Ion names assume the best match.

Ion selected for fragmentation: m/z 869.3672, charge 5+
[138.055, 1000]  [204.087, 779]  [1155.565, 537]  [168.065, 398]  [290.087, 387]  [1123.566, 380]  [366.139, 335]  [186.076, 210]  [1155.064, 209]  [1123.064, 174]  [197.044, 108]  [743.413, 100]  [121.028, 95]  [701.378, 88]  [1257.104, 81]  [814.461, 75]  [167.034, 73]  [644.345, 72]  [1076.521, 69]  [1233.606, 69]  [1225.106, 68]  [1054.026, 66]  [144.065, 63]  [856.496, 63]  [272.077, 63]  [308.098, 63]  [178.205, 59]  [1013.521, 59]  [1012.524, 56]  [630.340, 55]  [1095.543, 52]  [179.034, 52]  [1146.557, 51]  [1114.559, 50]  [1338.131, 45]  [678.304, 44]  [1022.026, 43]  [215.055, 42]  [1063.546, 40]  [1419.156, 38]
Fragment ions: -
Plausible peptides: no confident match

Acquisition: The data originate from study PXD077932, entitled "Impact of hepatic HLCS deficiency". Source species: Mus musculus. Experimental condition: run type: fraction series; material: liver; genotype: Hlcs floxed; time: 24 h fasted; tmt mix: eGFP-injected control and iCre-injected Hlcs liver knockout; fraction: 22. The proteins were cleaved with trypsin. The instrument in this experiment was Orbitrap Fusion Lumos; ions were fragmented by HCD.